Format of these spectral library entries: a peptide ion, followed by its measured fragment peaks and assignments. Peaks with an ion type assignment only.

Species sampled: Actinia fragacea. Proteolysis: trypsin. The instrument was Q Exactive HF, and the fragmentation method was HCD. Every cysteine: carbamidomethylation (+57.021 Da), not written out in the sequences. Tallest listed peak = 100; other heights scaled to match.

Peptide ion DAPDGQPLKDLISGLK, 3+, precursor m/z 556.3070
101.072	28	immonium Q
129.103	100	y1-H2O
130.087	30	y1-NH3
147.113	59	y1
159.077	88	a2
187.072	26	b2
260.197	26	y2
270.109	13	internal-PDG
398.168	39	internal-PDGQ
404.251	15	y4
494.284	56	y14(3+)
495.222	10	internal-PDGQP
542.342	28	y10(2+)
630.418	12	y6
634.883	21	y12(2+)
692.390	39	y13(2+)
740.924	32	y14(2+)
745.446	28	y7
873.536	18	y8
1083.678	39	y10
Assignment confidence: secure

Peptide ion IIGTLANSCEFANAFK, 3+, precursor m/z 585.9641
102.056	24	immonium E
120.081	100	immonium F
129.103	50	y1-H2O
130.087	23	y1-NH3
133.043	22	immonium C(cam)
147.113	50	y1
183.113	19	y3(2+)
199.181	53	a2
227.175	25	b2
294.182	18	y2
343.199	12	internal-GTLA
365.218	14	y3
479.262	17	y4
550.296	22	y5
697.364	29	y6
826.405	27	y7
986.438	13	y8
Assignment confidence: secure

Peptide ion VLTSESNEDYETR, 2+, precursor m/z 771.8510
102.055	8	immonium E
136.076	17	immonium Y
161.093	8	internal-TS-CO
171.077	17	internal-TS-H2O
175.119	21	y1
185.165	100	a2
187.144	5	internal-LT-CO
189.087	16	internal-TS
202.083	5	internal-SN
213.160	67	b2
215.140	10	internal-LT
217.082	10	internal-SE
276.167	28	y2
300.120	14	internal-TSE-H2O
314.208	18	b3
318.130	6	internal-TSE
383.229	7	b4-H2O
405.210	16	y3
512.270	5	b5-H2O
568.273	41	y4
606.246	5	y10-H2O(2+)
666.274	5	y5-NH3
683.300	27	y5
713.309	5	y12-H2O(2+)
762.847	8	p-H2O(2+)
812.343	19	y6
926.386	35	y7
995.401	5	y8-H2O
996.390	7	y8-NH3
1013.418	90	y8
1124.450	10	y9-H2O
1142.460	41	y9
1211.481	8	y10-H2O
1212.468	6	y10-NH3
1229.493	68	y10
1312.536	9	y11-H2O
1313.520	9	y11-NH3
1330.539	99	y11
1443.615	6	y12
Assignment confidence: secure

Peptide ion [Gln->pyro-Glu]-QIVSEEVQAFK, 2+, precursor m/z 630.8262
101.071	9	immonium Q
102.055	10	immonium E
120.081	47	immonium F
129.102	37	y1-H2O
130.086	13	y1-NH3
147.112	51	y1
159.112	15	internal-VS-CO
169.097	8	internal-VS-H2O
187.107	29	internal-VS
189.086	18	internal-SE-CO
197.127	20	a2
199.070	20	internal-SE-H2O
200.103	6	internal-QA
201.123	31	internal-EV-CO
217.081	32	internal-SE
229.118	13	internal-EV
259.092	9	internal-EE
294.180	31	y2
296.196	7	a3
324.190	27	b3
339.165	9	internal-EVQ-H2O
346.124	29	internal-SEE
357.175	13	internal-EVQ
365.217	34	y3
393.211	20	b4-H2O
411.221	12	b4
428.212	11	internal-EVQA
445.190	12	internal-VSEE
475.265	8	y4-H2O
476.247	11	y4-NH3
493.274	27	y4
522.255	11	b5-H2O
592.341	30	y5
703.373	7	y6-H2O
721.384	71	y6
832.416	8	y7-H2O
850.429	49	y7
937.458	100	y8
Assignment confidence: secure

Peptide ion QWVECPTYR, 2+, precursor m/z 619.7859
101.072	27	a1
102.056	11	immonium E
133.043	14	immonium C(cam)
136.076	21	immonium Y
158.093	9	y1-NH3
159.092	13	immonium W
175.119	58	y1
287.151	36	a2
297.135	47	b2-H2O
298.119	18	b2-NH3
315.146	13	b2
396.203	13	b3-H2O
397.186	12	b3-NH3
519.257	15	y4-NH3
536.283	71	y4
610.779	73	p-H2O(2+)
696.313	79	y5
807.343	15	y6-H2O
825.356	100	y6
924.424	98	y7
1110.501	13	y8
Assignment confidence: secure